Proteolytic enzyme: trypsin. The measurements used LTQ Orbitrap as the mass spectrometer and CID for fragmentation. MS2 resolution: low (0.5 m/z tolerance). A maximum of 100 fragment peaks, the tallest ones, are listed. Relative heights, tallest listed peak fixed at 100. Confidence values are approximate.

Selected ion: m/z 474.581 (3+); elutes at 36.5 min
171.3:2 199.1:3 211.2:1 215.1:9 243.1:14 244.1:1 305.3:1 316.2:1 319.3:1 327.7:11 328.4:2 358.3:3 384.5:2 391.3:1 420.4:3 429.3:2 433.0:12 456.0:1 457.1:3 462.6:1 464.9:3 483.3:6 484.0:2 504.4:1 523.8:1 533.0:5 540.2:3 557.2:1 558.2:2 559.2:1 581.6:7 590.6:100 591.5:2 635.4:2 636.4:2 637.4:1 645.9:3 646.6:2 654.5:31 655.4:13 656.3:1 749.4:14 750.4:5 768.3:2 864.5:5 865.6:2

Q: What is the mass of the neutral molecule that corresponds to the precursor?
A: Mass (neutral) 1420.721 Da, computed as (m/z − 1.00728) × 3.

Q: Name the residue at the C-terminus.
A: Residue: lysine (K).

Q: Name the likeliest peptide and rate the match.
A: IEDVTPIPHDGTK - 99%

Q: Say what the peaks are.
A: 590.6 is y11^2, 654.5 is y6, 749.4 is y7-H2O, 243.1 is b2, 433.0 is y8^2, 327.7 is y6^2, 215.1 is a2, 581.6 is y11-H2O^2, 483.3 is y9^2, 864.5 is y8, 533.0 is y10^2, 750.4 is y7-H2O 13C, 457.1 is b4, 645.9 is y12-H2O^2, 420.4 is y4, 358.3 is b3, 768.3 is b7

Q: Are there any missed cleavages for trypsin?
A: No missed sites.

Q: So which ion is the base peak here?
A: mz=590.6; ion=y11^2; description=the last 11 residues (DVTPIPHDGTK), charge 2+

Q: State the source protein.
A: Small ribosomal subunit protein uS11 (rps11p, R9T6A1, Methanomassiliicoccus intestinalis), residues 105 to 117 (shared; other genes: 1).